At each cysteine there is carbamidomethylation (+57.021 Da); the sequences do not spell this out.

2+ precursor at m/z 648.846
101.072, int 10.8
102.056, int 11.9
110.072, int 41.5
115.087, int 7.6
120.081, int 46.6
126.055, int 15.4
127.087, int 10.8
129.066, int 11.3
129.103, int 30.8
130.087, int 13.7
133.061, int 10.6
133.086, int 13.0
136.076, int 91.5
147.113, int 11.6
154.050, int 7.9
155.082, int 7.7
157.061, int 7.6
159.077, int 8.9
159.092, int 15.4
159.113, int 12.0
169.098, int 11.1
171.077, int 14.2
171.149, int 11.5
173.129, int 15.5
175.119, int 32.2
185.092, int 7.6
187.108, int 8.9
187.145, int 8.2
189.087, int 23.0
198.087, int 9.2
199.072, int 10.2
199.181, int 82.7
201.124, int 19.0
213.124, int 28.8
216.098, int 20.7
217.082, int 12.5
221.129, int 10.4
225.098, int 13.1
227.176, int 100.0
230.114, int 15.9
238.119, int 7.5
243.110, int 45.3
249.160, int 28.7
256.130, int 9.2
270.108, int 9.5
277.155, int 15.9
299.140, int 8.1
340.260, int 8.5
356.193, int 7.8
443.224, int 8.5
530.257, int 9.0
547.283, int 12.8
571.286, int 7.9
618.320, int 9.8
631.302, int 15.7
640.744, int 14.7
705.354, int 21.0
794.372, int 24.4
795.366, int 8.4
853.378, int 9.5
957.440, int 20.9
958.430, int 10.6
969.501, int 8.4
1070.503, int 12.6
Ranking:
* LLIYYTSSLHS 0.99
Monoisotopic mass: 1295.6762 Da
Precursor neutral mass: 1295.677 Da
Termini: one end was not made by the enzyme
Order not shown by the fragments: H10-S11
Peak assignments: 110.072 -> imm(H) | 136.076 -> imm(Y) | 171.077 -> TS-H2O internal | 173.129 -> SL-CO internal | 189.087 -> TS internal | 199.181 -> a2 | 201.124 -> SL internal | 225.098 -> y2-H2O | 227.176 -> b2 | 243.110 -> y2 | 249.160 -> IY-CO internal | 277.155 -> IY internal | 340.260 -> b3 | 356.193 -> y3 | 443.224 -> y4 | 530.257 -> y5 | 631.302 -> y6 | 794.372 -> y7 | 957.440 -> y8 | 1070.503 -> y9

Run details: Proteins were subjected to digestion with trypsin. Instrument = Q Exactive HF; fragmentation = HCD.